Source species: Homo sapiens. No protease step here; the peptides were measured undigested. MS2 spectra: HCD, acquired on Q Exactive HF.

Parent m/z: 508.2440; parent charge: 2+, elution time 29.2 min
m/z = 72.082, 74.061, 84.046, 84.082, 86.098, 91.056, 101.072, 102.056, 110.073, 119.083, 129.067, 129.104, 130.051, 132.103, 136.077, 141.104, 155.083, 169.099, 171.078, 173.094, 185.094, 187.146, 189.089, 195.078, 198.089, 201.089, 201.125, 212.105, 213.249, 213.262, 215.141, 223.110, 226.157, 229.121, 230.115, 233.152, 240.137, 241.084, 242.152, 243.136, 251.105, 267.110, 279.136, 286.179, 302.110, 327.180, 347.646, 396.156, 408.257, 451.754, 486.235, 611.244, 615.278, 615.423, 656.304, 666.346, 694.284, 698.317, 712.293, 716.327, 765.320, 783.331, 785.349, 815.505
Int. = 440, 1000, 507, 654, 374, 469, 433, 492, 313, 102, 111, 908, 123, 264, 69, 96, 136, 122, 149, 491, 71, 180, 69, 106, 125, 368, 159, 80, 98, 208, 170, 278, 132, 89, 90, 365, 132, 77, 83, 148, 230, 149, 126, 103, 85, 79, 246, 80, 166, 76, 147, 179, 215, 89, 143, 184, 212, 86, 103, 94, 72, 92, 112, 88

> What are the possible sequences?
  HEESQTATL	0.99

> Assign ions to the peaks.
74.061 -> imm T, 84.046 -> imm E-H2O, 86.098 -> imm L/I, 101.072 -> imm Q, 102.056 -> imm E, 110.073 -> imm H, 132.103 -> y1, 215.141 -> y2-H2O, 233.152 -> y2, 267.110 -> b2, 286.179 -> y3-H2O, 347.646 -> b6-H2O 2+, 396.156 -> b3, 611.244 -> b5, 694.284 -> b6-H2O, 712.293 -> b6, 765.320 -> b7-H2O, 783.331 -> b7

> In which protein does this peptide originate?
Rab9 effector protein with kelch motifs (RABEPK, Q7Z6M1), residues 340 to 348.

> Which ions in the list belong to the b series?
b2, b3, b5, b6 and b7.

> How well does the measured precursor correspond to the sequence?
The error is +11.5 ppm, given a calculated m/z of 508.2382.